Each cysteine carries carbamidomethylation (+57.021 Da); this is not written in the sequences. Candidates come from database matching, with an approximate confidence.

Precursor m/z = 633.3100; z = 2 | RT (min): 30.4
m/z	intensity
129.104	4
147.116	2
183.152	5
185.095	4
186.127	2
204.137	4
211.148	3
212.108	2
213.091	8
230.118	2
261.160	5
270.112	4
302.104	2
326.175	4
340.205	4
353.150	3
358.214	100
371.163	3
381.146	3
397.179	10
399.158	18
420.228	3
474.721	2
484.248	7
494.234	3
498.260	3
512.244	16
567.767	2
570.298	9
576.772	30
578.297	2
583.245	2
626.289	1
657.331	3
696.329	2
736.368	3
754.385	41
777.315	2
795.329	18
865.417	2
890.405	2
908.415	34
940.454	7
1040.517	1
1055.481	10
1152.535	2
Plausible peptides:
#1 LPN(+0.98)GEPSPDPGGK (prob. 0.99)
Formula: C54H84N14O21 | Theoretical neutral mass: 1264.5935 Da | Taxon: Homo sapiens | Precursor neutral mass: 1264.605 Da | Order taken from the database: G4-E5, P8-D9
Assignments: y1 +K (147.116); y2 +G (204.137); y3 +G (261.160); y4 +P (358.214); y6 +PD (570.298); y7 +S (657.331); y8 +P (754.385); y10 +GE (940.454); y11 +N(+0.98) (1055.481); y12 +P (1152.535); y12++ (576.772); b2 +LP (211.148); b3 +N(+0.98) (326.175); b5 +GE (512.244); b7 +PS (696.329); b9 +PD (908.415); y1-H2O (129.104); y2-H2O (186.127); y4-H2O (340.205); y8-H2O (736.368); y9-H2O (865.417); y12-H2O++ (567.767); b5-H2O (494.234); b9-H2O (890.405); a2 (183.152); a5 (484.248); internal-PS (185.095); internal-PGG (212.108); internal-PN(+0.98) (213.091); internal-PN(+0.98)G (270.112); internal-N(+0.98)GE (302.104); internal-GEPS (371.163); internal-PSPD (397.179); internal-PN(+0.98)GE (399.158); internal-PN(+0.98)GEPS (583.245)

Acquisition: Sampled organism(s): Homo sapiens. Enzyme used for proteolysis: trypsin. Spectra were acquired by HCD fragmentation.